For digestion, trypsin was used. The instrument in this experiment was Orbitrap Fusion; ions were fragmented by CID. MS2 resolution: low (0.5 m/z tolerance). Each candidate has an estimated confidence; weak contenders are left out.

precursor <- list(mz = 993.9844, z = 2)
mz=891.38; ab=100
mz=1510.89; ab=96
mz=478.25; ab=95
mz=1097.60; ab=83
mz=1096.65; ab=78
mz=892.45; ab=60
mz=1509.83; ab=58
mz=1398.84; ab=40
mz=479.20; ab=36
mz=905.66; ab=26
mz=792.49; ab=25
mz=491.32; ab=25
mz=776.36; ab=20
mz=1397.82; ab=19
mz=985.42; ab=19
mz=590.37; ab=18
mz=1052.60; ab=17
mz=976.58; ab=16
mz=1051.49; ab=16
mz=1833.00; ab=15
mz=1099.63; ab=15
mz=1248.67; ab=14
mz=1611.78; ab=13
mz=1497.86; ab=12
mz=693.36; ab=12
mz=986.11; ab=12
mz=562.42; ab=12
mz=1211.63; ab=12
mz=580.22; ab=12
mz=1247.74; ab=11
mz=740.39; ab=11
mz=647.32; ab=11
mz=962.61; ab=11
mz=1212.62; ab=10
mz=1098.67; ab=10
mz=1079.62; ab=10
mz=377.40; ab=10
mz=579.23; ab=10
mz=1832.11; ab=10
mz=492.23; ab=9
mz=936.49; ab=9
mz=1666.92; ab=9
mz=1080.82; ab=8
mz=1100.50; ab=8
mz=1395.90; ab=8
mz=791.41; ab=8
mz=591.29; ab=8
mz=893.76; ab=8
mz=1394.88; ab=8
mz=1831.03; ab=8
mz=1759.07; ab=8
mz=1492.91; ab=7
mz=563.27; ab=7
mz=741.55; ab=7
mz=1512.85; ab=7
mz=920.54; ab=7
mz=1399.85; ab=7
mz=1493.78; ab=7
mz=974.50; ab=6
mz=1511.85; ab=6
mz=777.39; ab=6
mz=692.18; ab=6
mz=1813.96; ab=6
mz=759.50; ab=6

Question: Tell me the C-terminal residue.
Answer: R (arginine).

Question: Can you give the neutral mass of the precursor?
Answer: Taking the proton mass 1.00728 off the m/z and then multiplying by 2 gives 1985.954 Da.

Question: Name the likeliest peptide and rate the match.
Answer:
  [TMT6plex]-FNVGEDC[Carbamidomethyl]PVFDGVFR	0.99

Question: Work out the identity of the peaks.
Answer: 478.25 y4; 740.39 y6; 936.49 y8; 1096.65 y9; 1211.63 y10; 1397.82 y12; 377.40 b1; 491.32 b2; 590.37 b3; 647.32 b4; 776.36 b5; 891.38 b6; 1051.49 b7; 1247.74 b9; 1394.88 b10; 1509.83 b11; 1079.62 y9-NH3; 759.50 b5-NH3; 1492.91 b11-NH3; 562.42 a3; 479.20 y4 iso1; 492.23 b2 iso1; 591.29 b3 iso1; 777.39 b5 iso1; 892.45 b6 iso1; 1080.82 y9-NH3 iso1; 1212.62 y10 iso1; 1395.90 b10 iso1; 1493.78 b11-NH3 iso1

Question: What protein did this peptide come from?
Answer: histone deacetylase (PAPYR_2884, A0ABQ8URG7), residues 90 to 104.